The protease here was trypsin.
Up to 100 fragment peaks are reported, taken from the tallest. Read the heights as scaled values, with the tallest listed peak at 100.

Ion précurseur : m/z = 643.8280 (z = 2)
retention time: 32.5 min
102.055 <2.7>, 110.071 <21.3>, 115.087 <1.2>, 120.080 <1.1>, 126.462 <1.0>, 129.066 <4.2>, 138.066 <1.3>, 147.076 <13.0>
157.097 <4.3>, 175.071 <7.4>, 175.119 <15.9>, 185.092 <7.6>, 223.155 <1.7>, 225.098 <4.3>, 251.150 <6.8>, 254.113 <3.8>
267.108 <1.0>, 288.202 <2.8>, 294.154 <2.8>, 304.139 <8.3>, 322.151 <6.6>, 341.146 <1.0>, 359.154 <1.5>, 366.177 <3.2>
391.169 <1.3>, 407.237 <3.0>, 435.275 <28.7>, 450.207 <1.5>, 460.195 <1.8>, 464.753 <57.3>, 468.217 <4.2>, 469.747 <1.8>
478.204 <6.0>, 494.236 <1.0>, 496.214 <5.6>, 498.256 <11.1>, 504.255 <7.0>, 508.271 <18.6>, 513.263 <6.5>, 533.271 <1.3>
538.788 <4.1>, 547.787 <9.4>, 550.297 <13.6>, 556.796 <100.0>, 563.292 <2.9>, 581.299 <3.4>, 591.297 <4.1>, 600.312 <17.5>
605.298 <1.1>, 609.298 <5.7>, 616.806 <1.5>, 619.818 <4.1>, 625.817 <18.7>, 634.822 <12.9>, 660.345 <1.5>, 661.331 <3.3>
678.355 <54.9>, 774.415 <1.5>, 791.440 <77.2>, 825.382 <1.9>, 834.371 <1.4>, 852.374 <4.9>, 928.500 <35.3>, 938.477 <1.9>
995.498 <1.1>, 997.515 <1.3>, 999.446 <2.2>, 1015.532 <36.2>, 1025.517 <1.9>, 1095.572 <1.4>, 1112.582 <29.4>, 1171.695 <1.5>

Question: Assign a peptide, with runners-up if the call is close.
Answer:
1. SSPSHLQDFIR | 99%

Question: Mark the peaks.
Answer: 175.119 y1, 288.202 y2, 435.275 y3, 550.297 y4, 678.355 y5, 791.440 y6, 928.500 y7, 464.753 y7++, 1015.532 y8, 508.271 y8++, 1112.582 y9, 556.796 y9++, 600.312 y10++, 175.071 b2, 359.154 b4, 496.214 b5, 609.298 b6, 999.446 b9, 533.271 y4-NH3, 660.345 y5-H2O, 661.331 y5-NH3, 774.415 y6-NH3, 997.515 y8-H2O, 547.787 y9-H2O++, 254.113 b3-H2O, 341.146 b4-H2O, 478.204 b5-H2O, 834.371 b8-H2O, 147.076 a2, 468.217 a5, 581.299 a6, 634.822 precursor-H2O++, 157.097 SP-CO internal, 185.092 SP internal, 223.155 HL-CO internal, 225.098 SH internal, 251.150 HL internal, 304.139 PSH-H2O internal, 322.151 PSH internal, 494.236 HLQD internal, 563.292 PSHLQ internal, 110.071 immonium H, 120.080 immonium F

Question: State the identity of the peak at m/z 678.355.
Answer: m/z 678.355 is labelled y5, which refers to the last 5 residues (QDFIR), charge 1+.

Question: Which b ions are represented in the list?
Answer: b2, b4, b5, b6 and b9.